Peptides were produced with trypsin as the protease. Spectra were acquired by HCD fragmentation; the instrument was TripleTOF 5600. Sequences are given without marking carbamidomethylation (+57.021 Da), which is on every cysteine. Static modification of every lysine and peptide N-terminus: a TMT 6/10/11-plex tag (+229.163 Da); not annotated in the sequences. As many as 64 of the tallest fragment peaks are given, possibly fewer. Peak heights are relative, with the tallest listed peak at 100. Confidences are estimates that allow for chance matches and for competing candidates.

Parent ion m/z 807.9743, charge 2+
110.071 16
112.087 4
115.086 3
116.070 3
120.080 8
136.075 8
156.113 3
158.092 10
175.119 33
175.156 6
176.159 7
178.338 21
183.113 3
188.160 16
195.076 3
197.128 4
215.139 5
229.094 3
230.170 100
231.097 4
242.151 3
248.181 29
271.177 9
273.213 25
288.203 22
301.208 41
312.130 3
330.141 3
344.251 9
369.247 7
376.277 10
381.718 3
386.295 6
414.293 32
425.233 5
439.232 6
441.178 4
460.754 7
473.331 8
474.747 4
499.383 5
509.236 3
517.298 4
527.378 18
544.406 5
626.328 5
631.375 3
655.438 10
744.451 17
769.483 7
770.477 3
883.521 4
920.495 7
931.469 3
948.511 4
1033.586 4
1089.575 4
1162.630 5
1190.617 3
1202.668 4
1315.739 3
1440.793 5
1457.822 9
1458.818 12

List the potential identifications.
ALLQNNTLTELR, probability 99%

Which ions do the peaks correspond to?
112.087 imm R-NH3
158.092 y1-NH3
175.119 y1
230.170 cleaved tag
271.177 y2-NH3
273.213 a1
288.203 y2
301.208 b1
312.130 internal-NNT-H2O
330.141 internal-NNT
386.295 a2
414.293 b2
499.383 a3
527.378 b3
631.375 y5
655.438 b4
769.483 b5
883.521 b6

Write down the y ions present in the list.
y1, y2 and y5.

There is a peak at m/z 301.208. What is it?
Ion: b1. m/z: 301.208. Corresponds to the first residue (A), charge 1+.

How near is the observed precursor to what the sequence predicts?
The error is +2.3 ppm relative to the theoretical m/z of 807.9725.